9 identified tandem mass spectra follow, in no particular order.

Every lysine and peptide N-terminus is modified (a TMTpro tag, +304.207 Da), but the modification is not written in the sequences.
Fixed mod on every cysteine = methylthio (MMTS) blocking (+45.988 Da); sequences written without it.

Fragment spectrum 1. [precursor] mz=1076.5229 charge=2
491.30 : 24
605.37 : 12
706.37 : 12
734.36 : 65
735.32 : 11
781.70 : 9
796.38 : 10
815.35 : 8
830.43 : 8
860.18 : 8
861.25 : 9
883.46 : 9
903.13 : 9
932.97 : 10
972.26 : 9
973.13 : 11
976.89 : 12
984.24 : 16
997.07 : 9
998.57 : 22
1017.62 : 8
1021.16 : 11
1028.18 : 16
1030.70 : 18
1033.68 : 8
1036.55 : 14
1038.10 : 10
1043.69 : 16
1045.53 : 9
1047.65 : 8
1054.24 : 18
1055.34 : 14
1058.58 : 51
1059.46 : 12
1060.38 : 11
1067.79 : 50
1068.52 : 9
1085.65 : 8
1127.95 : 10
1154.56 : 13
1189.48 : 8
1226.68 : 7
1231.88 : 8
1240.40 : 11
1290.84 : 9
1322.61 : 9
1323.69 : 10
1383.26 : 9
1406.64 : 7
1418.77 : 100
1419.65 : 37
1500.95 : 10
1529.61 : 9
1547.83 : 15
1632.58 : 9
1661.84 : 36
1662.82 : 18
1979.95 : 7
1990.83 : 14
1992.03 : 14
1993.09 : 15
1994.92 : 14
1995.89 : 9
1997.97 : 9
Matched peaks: 491.30 [b2], 605.37 [b3], 706.37 [a4], 734.36 [b4], 735.32 [b4 13C], 830.43 [y7], 998.57 [y9], 1067.79 [prec-H2O++], 1085.65 [y10], 1154.56 [b8], 1322.61 [b10], 1418.77 [y13], 1419.65 [y13 13C], 1547.83 [y14], 1661.84 [y15], 1662.82 [y15 13C]
Top candidate: ADNEPSCSPAAQELLTR
Estimated confidence: 90%
Next best: none
Formula: C82[13C]7H147N23[15N]2O32S2
Precursor error: +2.4 ppm
Share of listed intensity explained: 44%
Bonds covered: 6 of 16

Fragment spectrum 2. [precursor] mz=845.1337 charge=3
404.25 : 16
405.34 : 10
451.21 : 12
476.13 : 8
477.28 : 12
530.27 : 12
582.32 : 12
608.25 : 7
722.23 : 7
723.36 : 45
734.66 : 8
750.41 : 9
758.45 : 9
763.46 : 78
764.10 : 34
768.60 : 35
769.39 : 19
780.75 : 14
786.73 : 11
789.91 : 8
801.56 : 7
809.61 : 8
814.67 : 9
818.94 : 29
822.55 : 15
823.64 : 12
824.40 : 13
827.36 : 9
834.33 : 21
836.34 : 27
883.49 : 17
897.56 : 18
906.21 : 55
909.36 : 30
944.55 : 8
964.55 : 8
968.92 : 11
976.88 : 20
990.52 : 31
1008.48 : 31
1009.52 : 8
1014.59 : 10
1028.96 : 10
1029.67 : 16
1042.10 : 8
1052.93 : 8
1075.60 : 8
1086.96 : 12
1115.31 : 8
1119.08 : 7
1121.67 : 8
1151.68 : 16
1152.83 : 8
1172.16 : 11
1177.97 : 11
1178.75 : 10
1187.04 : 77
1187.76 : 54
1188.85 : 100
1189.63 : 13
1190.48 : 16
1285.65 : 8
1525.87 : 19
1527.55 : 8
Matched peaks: 451.21 [y1], 477.28 [b2], 582.32 [y2], 608.25 [b3], 723.36 [b4], 750.41 [y4-H2O], 763.46 [y8++], 768.60 [y4], 818.94 [b10++], 822.55 [b5], 883.49 [b11++], 897.56 [y5], 906.21 [y11++], 909.36 [b6], 976.88 [b13++], 990.52 [b7-H2O], 1008.48 [b7], 1009.52 [b7 13C], 1028.96 [y13++], 1042.10 [b14++], 1086.96 [y14++], 1525.87 [y8]
Top candidate: GDMDVSVPKVEGEMK
Estimated confidence: 99%
Next best: none
Formula: C91[13C]21H188N20[15N]6O34S2
Precursor error: +1.7 ppm
Share of listed intensity explained: 43%
Bonds covered: 11 of 14

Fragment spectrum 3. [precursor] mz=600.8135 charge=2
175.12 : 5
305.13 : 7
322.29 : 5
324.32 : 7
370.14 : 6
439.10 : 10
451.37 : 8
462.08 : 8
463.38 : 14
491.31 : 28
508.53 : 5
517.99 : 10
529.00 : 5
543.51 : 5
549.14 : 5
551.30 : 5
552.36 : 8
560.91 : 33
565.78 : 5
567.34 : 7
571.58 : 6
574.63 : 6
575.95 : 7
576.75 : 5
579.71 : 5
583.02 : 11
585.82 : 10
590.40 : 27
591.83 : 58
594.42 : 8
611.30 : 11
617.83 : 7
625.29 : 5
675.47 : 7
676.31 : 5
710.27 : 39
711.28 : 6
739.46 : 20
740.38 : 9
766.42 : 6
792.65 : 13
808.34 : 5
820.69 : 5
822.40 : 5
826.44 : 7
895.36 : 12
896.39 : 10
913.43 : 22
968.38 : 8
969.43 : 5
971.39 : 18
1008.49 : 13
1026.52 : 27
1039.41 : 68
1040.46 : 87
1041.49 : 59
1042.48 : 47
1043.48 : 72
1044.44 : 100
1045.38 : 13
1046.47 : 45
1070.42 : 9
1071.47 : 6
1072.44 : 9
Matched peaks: 175.12 [y1], 463.38 [a1], 491.31 [b1], 590.40 [b2], 591.83 [prec-H2O++], 611.30 [y5], 710.27 [y6], 739.46 [b3], 740.38 [b3 13C], 808.34 [b4-H2O], 826.44 [b4], 895.36 [b5-H2O], 913.43 [b5], 1008.49 [b6-H2O], 1026.52 [b6]
Top candidate: WVCSSLR
Estimated confidence: 99%
Next best: none
Formula: C46[13C]7H86N12[15N]2O13S2
Precursor error: +0.7 ppm
Share of listed intensity explained: 27%
Bonds covered: 6 of 6

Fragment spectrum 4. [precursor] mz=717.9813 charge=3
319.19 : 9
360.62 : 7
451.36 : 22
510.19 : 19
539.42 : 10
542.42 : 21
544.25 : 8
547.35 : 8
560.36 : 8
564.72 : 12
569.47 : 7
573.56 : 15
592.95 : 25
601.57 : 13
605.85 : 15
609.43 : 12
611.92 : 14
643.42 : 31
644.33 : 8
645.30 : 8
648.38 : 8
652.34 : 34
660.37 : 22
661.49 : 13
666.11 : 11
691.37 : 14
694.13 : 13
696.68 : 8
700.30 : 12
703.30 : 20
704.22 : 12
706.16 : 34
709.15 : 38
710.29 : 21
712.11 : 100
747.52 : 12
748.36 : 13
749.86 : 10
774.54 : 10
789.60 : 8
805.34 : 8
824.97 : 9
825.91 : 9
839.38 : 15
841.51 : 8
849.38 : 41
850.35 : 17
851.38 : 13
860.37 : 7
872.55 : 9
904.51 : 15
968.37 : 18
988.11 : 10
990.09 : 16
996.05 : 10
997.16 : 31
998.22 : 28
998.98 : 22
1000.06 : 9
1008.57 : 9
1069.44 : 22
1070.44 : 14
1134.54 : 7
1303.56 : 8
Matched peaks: 542.42 [b6++], 592.95 [b7++], 643.42 [y11-H2O++], 648.38 [b8-H2O++], 652.34 [y11++], 710.29 [y6], 712.11 [prec-H2O+++], 748.36 [b3], 824.97 [b11++], 839.38 [y7], 849.38 [b4], 850.35 [b4 13C], 872.55 [b12-H2O++], 968.37 [y8], 1069.44 [y9], 1070.44 [y9 13C], 1303.56 [y11]
Top candidate: FCFTPHTEEGCLSER
Estimated confidence: 99%
Next best: none
Formula: C85[13C]7H139N21[15N]2O28S4
Precursor error: +0.1 ppm
Share of listed intensity explained: 39%
Bonds covered: 7 of 14

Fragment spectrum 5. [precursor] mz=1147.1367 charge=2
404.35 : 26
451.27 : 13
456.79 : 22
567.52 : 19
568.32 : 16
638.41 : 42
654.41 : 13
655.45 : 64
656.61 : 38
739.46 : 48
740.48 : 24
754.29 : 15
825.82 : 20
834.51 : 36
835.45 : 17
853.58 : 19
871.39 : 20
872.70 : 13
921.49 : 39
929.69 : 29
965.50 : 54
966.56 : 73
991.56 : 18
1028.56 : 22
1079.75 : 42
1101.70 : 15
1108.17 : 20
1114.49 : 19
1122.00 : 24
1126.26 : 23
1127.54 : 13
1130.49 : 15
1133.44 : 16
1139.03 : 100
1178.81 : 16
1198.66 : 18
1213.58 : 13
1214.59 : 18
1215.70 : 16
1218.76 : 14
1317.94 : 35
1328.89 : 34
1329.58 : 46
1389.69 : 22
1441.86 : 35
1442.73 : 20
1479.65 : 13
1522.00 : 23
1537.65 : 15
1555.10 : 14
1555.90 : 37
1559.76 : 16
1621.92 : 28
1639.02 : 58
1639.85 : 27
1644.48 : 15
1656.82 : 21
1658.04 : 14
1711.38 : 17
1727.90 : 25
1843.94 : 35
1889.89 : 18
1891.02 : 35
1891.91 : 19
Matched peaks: 404.35 [b1], 451.27 [y1], 567.52 [b2], 638.41 [b3], 655.45 [y3], 739.46 [b4], 740.48 [b4 13C], 834.51 [b5-H2O], 835.45 [b5-H2O 13C], 853.58 [y5-H2O], 965.50 [b6], 1079.75 [b7], 1139.03 [prec-NH3++], 1214.59 [y9], 1215.70 [y9 13C], 1328.89 [y10], 1441.86 [y11], 1442.73 [y11 13C], 1621.92 [b13-NH3], 1639.02 [b13], 1639.85 [b13 13C]
Top candidate: VYATILNAGTNTDGFK
Estimated confidence: 99%
Next best: none
Formula: C91[13C]14H167N21[15N]4O31
Precursor error: -1.0 ppm
Share of listed intensity explained: 43%
Bonds covered: 9 of 15

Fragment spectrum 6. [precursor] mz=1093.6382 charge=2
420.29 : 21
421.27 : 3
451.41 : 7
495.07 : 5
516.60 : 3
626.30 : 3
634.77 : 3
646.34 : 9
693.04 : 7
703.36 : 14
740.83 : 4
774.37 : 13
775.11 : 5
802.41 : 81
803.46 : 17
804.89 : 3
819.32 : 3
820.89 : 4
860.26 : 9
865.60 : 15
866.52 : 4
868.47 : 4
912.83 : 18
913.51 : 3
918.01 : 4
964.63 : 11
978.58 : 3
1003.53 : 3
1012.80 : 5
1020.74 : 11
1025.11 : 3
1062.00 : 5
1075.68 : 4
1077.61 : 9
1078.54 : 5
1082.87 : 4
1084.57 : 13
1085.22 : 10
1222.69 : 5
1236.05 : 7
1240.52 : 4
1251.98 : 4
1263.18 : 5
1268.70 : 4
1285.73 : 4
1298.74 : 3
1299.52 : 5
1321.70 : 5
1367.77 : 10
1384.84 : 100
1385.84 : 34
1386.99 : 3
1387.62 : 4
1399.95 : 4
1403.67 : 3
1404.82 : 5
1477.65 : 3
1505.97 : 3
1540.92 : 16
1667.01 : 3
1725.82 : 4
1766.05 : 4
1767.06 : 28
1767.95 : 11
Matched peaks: 420.29 [b1], 421.27 [b1 13C], 451.41 [y1], 646.34 [b3], 693.04 [y10++], 703.36 [b4], 774.37 [a5], 802.41 [b5], 803.46 [b5 13C], 865.60 [y5], 866.52 [y5 13C], 964.63 [y6], 978.58 [b7-H2O], 1077.61 [y7], 1078.54 [y7 13C], 1084.57 [prec-H2O++], 1222.69 [b9], 1321.70 [b10], 1367.77 [y10-NH3], 1384.84 [y10], 1385.84 [y10 13C], 1540.92 [y12], 1767.06 [y14], 1767.95 [y14 13C]
Top candidate: DPEGVPPLLVSQQAK
Estimated confidence: 99%
Next best: none
Formula: C86[13C]14H166N20[15N]4O29
Precursor error: +0.7 ppm
Share of listed intensity explained: 70%
Bonds covered: 8 of 14

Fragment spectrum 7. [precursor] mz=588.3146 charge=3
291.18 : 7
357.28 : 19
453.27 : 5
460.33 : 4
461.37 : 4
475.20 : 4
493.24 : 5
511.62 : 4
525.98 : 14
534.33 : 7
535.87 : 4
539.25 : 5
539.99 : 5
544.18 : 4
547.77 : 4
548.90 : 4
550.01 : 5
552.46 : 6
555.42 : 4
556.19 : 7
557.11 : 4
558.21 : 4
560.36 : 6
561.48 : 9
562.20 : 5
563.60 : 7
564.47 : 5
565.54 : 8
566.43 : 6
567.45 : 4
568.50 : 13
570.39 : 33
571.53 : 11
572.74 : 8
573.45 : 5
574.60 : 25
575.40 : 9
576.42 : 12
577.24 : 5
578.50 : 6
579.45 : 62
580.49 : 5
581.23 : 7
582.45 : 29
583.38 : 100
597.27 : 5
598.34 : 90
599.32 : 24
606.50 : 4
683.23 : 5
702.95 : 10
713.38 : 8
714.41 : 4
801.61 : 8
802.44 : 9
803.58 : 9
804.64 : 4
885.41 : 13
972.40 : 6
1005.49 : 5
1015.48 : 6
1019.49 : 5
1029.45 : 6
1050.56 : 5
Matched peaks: 357.28 [y7++ or b3++], 525.98 [y10++ or b6++], 570.39 [a2], 582.45 [prec-H2O+++], 583.38 [y11++ or b7++], 598.34 [y6 or b2], 702.95 [b10++], 713.38 [y7 or b3]
Top candidate: RHDSLHDPAAPSR
Estimated confidence: 85%
Next best: none
Formula: C68[13C]7H120N24[15N]2O23
Precursor error: +1.4 ppm
Share of listed intensity explained: 41%
Bonds covered: 1 of 12

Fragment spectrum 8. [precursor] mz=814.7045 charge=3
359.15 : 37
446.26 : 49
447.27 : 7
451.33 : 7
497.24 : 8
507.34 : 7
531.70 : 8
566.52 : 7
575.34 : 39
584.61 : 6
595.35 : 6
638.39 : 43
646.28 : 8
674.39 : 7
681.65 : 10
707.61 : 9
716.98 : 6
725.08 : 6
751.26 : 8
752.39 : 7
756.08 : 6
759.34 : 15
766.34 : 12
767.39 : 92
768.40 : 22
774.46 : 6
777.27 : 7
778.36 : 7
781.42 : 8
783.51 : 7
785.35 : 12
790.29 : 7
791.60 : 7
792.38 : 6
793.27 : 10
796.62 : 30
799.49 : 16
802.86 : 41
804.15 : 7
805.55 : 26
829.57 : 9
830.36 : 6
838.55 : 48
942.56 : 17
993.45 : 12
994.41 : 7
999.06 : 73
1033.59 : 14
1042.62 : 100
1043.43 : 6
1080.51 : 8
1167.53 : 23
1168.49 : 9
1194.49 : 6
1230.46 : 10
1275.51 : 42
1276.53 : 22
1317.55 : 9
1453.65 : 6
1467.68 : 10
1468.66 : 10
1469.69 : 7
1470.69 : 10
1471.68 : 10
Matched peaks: 359.15 [y3], 446.26 [y4], 447.27 [y4 13C], 497.24 [b6++], 507.34 [b2], 638.39 [y11++], 674.39 [y6], 681.65 [y12++ or b10-H2O++], 756.08 [b11++], 767.39 [b4], 768.40 [b4 13C], 785.35 [y7-H2O], 790.29 [y14++], 829.57 [y15-H2O++], 838.55 [y15++], 942.56 [b14++], 993.45 [b6], 994.41 [b6 13C], 999.06 [b15++], 1033.59 [b16-H2O++], 1042.62 [b16++], 1080.51 [b7], 1167.53 [b8], 1168.49 [b8 13C], 1275.51 [y11], 1276.53 [y11 13C]
Top candidate: DSPYPESSPDMEEDLSPSR
Estimated confidence: 99%
Next best: none
Formula: C96[13C]7H157N23[15N]2O41S
Precursor error: +2.1 ppm
Share of listed intensity explained: 63%
Bonds covered: 11 of 18

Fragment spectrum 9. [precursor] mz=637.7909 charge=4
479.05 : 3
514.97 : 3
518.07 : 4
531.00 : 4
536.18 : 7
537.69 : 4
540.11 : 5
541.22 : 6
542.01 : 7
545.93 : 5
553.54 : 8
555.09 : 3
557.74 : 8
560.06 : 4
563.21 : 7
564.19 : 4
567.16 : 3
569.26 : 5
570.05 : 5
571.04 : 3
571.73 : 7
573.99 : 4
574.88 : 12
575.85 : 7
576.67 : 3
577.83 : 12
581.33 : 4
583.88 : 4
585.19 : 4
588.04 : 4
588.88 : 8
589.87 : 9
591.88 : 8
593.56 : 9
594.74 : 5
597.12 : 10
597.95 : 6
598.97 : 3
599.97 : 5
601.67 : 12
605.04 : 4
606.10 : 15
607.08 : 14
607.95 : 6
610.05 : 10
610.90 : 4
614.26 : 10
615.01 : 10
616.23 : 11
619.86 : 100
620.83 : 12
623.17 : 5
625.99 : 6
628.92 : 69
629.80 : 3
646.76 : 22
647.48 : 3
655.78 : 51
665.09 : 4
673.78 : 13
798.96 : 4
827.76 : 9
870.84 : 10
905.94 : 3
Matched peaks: 569.26 [y5], 610.05 [y12++ or y18+++], 673.78 [y13++], 827.76 [y16++], 870.84 [y17++]
Top candidate: SGSGQSSGYSQHGSGSSHSSGYR
Estimated confidence: 90%
Next best: none
Formula: C96[13C]7H155N33[15N]2O41
Precursor error: +1.9 ppm
Share of listed intensity explained: 7%
Bonds covered: 4 of 22

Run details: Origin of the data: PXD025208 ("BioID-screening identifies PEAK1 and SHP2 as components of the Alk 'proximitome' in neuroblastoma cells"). Sample source (organism): Homo sapiens. The study used BioID proximity labelling to identify proteins near the receptor tyrosine kinase ALK in neuroblastoma cells. Cells expressing inducible ALK-BirA* fusions were stimulated with ALKAL ligands with or without the ALK inhibitor lorlatinib. Biotinylated proteins were pulled down and quantified by TMT multiplexing. Recorded for this sample: strain: neuroblastoma cell line expressing inducible ALK-BirA*; material: cells; extract: streptavidin pull-down of biotinylated proteins. For digestion, trypsin was used. Tandem mass spectra were obtained on Orbitrap Fusion Lumos by means of CID fragmentation. Fragment tolerance: 0.5 m/z.